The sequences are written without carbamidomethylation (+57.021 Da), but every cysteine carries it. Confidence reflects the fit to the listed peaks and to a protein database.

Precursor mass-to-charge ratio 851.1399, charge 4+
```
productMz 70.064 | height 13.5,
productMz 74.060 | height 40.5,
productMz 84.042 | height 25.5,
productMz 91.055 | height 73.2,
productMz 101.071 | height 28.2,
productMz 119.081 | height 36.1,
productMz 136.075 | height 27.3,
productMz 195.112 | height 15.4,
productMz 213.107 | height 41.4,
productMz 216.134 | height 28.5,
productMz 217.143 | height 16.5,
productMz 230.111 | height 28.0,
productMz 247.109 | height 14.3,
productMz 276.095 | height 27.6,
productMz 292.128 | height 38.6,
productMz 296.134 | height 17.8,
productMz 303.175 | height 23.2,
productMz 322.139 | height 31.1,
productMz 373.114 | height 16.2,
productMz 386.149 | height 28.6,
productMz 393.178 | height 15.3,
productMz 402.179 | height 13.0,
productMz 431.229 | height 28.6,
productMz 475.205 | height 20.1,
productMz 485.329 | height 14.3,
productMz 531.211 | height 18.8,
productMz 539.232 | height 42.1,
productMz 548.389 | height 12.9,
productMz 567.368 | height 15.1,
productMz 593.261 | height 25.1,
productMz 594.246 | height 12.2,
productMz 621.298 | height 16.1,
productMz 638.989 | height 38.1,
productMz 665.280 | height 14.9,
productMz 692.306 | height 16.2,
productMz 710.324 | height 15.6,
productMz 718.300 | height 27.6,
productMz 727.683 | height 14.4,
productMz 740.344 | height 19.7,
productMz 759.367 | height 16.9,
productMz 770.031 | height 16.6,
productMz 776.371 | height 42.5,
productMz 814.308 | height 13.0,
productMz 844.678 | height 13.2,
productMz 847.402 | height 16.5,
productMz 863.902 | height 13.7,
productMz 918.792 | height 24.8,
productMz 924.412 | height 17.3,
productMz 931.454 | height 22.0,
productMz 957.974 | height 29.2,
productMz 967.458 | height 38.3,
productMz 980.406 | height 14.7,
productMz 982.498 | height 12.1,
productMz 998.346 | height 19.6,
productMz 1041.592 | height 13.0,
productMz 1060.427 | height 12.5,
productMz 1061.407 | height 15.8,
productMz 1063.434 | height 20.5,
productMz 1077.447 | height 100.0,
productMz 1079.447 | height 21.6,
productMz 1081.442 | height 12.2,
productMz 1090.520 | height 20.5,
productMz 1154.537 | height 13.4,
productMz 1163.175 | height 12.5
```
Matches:
1) SKDLNSCEEKVQVVTGSAYTQPCQTCQQR (90%)
Mods: only the fixed ones | Monoisotopic mass: 3400.5446 Da | Precursor error: -4.1 ppm | Explained intensity: 42% | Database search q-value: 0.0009 | Stretches of unproven order: S1-K2, D3-E9, K10-V13, V14-S17, A18-Q21, C23-Q24, Q28-R29
Assigned peaks:
mz,ion
303.175,y2
431.229,y3
296.134,y4(2+)
692.306,y5
980.406,y7
1077.447,y8
539.232,y8(2+)
216.134,b2
1063.434,b9
759.367,b13(2+)
931.454,b17(2+)
621.298,b17(3+)
402.179,y6-17(2+)
1060.427,y8-17
594.246,y9-18(2+)
957.974,b18-18(2+)
1090.520,b20-17(2+)
1154.537,b21-17(2+)
322.139,internal-SAY
386.149,internal-QPC
393.178,internal-YTQ
70.064,Imm-P
74.060,Imm-T
101.071,Imm-Q
136.075,Imm-Y

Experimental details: The digesting enzyme was trypsin. Precursor fragmentation: CID.